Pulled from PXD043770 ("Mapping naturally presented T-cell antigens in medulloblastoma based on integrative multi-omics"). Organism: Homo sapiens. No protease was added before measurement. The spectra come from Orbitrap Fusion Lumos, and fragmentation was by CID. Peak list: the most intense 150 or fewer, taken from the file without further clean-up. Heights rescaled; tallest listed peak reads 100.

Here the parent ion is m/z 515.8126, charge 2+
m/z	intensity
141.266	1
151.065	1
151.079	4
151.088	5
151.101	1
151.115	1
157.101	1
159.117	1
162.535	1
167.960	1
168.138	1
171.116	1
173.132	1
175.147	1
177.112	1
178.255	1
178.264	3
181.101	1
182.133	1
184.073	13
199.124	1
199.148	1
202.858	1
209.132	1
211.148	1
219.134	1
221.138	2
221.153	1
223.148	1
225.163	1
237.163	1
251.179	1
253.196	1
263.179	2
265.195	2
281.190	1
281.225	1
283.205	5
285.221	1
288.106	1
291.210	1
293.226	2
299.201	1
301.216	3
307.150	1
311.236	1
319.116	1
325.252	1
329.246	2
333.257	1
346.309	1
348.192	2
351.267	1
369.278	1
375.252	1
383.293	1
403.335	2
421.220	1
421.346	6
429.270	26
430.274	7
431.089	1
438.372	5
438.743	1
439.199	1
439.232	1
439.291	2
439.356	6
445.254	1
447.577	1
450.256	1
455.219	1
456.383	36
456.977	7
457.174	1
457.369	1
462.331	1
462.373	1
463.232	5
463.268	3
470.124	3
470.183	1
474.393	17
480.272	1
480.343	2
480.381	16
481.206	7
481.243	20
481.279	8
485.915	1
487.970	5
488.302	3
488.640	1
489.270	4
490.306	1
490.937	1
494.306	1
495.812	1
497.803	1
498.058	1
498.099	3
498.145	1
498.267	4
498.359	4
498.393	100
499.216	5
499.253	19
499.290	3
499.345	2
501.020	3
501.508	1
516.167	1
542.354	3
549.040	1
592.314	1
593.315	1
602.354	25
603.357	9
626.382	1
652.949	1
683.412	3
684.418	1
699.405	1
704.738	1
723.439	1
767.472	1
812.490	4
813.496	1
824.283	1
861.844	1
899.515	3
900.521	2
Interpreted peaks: y2+ +SI = 219.134, y4+ +PL = 429.270, y5+ +L = 542.354, b4+ = 489.270, b5+ +L = 602.354, b6+ +P = 699.405, b7+ +L = 812.490, b8+ +S = 899.515, y4+ M+1 = 430.274, b5+ M+1 = 603.357, b7+ M+1 = 813.496, b8+ M+1 = 900.521
Hits:
- VFIELPLSI (confident)
Share of listed intensity explained: 17%; Backbone bonds with an ion: 5 of 8; Taxon: Homo sapiens